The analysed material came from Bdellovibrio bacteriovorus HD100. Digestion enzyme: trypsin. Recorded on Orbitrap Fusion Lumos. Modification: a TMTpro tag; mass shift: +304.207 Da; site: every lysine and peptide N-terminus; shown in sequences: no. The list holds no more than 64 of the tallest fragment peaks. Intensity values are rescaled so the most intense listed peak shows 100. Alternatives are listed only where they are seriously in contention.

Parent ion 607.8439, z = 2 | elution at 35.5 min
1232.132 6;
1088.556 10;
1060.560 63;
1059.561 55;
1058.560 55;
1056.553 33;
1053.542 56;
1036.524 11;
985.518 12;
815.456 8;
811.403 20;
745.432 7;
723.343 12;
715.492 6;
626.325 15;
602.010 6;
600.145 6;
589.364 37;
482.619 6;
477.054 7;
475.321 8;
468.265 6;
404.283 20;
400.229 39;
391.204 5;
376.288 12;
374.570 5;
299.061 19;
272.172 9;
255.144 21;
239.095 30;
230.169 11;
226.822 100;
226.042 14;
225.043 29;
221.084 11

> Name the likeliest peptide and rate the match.
VANPEGAPR
Probability correct: 0.99

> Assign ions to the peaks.
y2-NH3 (255.144) | y2 (272.172) | a1 (376.288) | y4 (400.229) | b1 (404.283) | b2 (475.321) | b3 (589.364) | y6 (626.325) | y7-NH3 (723.343) | y8 (811.403) | b5 (815.456)

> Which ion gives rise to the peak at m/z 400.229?
m/z 400.229 represents y4, namely the last 4 residues (GAPR), charge 1+.

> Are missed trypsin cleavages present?
Missed sites: 0.

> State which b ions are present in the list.
b1, b2, b3 and b5.